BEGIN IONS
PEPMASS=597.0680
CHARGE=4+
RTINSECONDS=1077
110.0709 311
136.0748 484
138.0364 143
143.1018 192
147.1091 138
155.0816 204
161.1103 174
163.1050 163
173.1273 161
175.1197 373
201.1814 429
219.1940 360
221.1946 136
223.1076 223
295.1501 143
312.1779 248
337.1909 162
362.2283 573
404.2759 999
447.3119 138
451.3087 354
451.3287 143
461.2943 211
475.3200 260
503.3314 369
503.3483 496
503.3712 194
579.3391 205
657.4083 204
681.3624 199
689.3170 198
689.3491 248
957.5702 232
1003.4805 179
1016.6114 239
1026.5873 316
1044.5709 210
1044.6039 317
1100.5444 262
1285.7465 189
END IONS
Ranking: {"[iTRAQ8plex]-GGRPTLASLQPGGTVTFEHR": "probable, 90%"}
Formula: C97[13C]7H169N32[15N]O31
Monoisotopic mass: 2384.2867 Da
Precursor error: -18.4 ppm
Matched intensity: 36%
Bond coverage: 9 of 19
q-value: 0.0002
Neutral mass: 2384.243 Da
Order not shown by the fragments: G2-A7, G12-V15, T16-E18
Fragment matches:
ion	m/z
b1	362.2283
y1	175.1197
b8	1044.6039
b8-H2O	1026.5873
Imm-H	110.0709
y10	1100.5444
y2	312.1779
y5	689.3491
a8	1016.6114
b7	957.5702
b9++	579.3391
b10	1285.7465
y9	1003.4805
y2-NH3	295.1501

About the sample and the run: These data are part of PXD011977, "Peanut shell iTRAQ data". In terms of species, the sample is from Arachis hypogaea. Experimental condition: run type: fraction series; material: shell; extract: high-pH reversed-phase peptide fraction; itraq channels: mixed treatment conditions. The peptides result from digestion with trypsin. Note that the instrument was TripleTOF 5600.